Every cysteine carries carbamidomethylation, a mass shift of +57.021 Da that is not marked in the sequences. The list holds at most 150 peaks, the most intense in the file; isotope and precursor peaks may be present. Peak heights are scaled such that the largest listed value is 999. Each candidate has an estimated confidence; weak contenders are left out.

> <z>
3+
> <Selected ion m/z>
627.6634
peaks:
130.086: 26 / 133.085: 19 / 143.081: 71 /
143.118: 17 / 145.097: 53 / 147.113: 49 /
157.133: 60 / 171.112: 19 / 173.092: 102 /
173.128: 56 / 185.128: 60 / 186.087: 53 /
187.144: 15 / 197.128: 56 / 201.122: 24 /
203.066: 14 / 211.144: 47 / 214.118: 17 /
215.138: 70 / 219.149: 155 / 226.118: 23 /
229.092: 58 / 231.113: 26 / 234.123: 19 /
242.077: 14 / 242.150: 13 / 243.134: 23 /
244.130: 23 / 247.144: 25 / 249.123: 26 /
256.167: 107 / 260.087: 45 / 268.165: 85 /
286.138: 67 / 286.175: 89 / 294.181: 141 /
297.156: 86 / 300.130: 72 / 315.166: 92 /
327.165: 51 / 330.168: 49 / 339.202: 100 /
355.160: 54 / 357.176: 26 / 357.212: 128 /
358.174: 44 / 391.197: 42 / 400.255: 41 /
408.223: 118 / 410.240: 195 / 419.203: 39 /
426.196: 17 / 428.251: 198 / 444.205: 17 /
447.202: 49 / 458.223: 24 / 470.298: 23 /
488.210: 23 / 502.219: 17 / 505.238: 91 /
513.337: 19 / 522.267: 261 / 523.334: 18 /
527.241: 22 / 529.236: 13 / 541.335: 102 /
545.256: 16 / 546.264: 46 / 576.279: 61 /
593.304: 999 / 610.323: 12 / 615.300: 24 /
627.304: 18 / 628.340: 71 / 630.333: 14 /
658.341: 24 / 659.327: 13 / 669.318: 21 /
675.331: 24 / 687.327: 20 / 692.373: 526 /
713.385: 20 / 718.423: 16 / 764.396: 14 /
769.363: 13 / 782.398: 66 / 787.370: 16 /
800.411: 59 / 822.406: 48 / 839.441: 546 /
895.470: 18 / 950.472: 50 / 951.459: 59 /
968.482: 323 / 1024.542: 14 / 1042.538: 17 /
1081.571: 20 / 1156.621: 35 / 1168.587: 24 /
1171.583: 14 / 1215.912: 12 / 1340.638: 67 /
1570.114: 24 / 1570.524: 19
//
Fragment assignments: 147.113: y(1) +K; 294.181: y(2) +F; 408.223: y(3) +N; 522.267: y(4) +N; 593.304: y(5) +A; 297.156: y(5)++; 692.373: y(6) +V; 839.441: y(7) +F; 968.482: y(8) +E; 1081.571: y(9) +L; 1168.587: y(10) +S; 1340.638: y(12) +GD; 143.081: b(2) +AA; 256.167: b(3) +I; 357.212: b(4) +T; 428.251: b(5) +A; 541.335: b(6) +L; 713.385: b(8) +GD; 800.411: b(9) +S; 1042.538: b(11) +LE; 130.086: y(1)-NH3; 391.197: y(3)-NH3; 505.238: y(4)-NH3; 576.279: y(5)-NH3; 822.406: y(7)-NH3; 950.472: y(8)-H2O; 951.459: y(8)-NH3; 339.202: b(4)-H2O; 410.240: b(5)-H2O; 782.398: b(9)-H2O; 1024.542: b(11)-H2O; 1171.583: b(12)-H2O; 400.255: a(5); 513.337: a(6); 143.118: internal-LG-CO; 145.097: internal-TA-CO; 157.133: internal-AI-CO; 171.112: internal-LG; 173.092: internal-TA; 173.128: internal-SL-CO; 185.128: internal-AI; 186.087: internal-AN; 187.144: internal-IT-CO; 197.128: internal-IT-H2O; 201.122: internal-SL; 203.066: internal-DS; 215.138: internal-IT; 219.149: internal-FV-CO; 229.092: internal-NN; 242.077: internal-GDS-H2O; 242.150: internal-ALG; 243.134: internal-LE; 247.144: internal-FV; 260.087: internal-GDS; 268.165: internal-AIT-H2O; 286.138: internal-LGD; 286.175: internal-AIT; 300.130: internal-ANN; 330.168: internal-SLE; 357.176: internal-ALGD; 447.202: internal-ANNF
Candidate: AAITALGDSLEFVANNFK
Confidence in the match: high, 99%
Not ruled out: none close
Chemical formula: C85H133N21O27; Mass error: +0.2 ppm; Explained intensity: 84%; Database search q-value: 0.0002; Protein: Importin-95 (BJF96_g6813, A0A444RTG5); Position in protein: 199-216; Taxon: Verticillium dahliae; Measured neutral mass: 1879.968 Da; Specificity: one end was not made by the enzyme

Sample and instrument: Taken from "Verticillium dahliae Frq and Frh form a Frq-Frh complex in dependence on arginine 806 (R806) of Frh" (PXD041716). Material from Verticillium dahliae JR2 was analysed. Proteins were digested with trypsin. Instrument used: Q Exactive HF. Multiply charged fragments may be listed at their singly charged m/z, since the data were charge-deconvoluted.